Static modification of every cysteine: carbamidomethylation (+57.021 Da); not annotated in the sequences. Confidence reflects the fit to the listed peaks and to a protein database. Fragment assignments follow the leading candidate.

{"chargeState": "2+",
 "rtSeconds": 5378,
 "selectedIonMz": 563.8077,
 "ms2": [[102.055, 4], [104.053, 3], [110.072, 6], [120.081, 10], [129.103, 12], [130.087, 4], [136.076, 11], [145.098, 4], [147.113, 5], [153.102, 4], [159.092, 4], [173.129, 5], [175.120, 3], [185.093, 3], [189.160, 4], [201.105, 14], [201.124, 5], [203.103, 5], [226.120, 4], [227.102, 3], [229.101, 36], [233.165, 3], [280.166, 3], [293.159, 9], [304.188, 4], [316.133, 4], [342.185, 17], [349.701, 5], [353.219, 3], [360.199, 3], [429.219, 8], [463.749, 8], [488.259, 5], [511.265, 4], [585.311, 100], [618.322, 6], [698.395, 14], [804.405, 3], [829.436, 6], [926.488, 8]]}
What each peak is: 360.199 y4; 488.259 y6 +GA; 585.311 y7 +P; 293.159 y7++; 698.395 y8 +L; 349.701 y8++; 829.436 y9 +M; 926.488 y10 +P; 463.749 y10++; 201.124 b2 +LS; 429.219 b4 +PM; 280.166 b3-H2O; 173.129 a2; 185.093 internal SP; 201.105 internal PM-CO; 226.120 internal PGA; 229.101 internal PM; 316.133 internal SPM; 342.185 internal PML; 104.053 immonium M
Rank 1: LSPMLPGAGGGR(me), probability 0.50
Observed mass: 1125.601 Da

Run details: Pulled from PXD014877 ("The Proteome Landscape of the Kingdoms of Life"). Sample conditions: organism: Gallus gallus; fraction: high-pH fraction 7. Digestion of the proteins employed trypsin. Note that the data were acquired on Q Exactive with HCD fragmentation.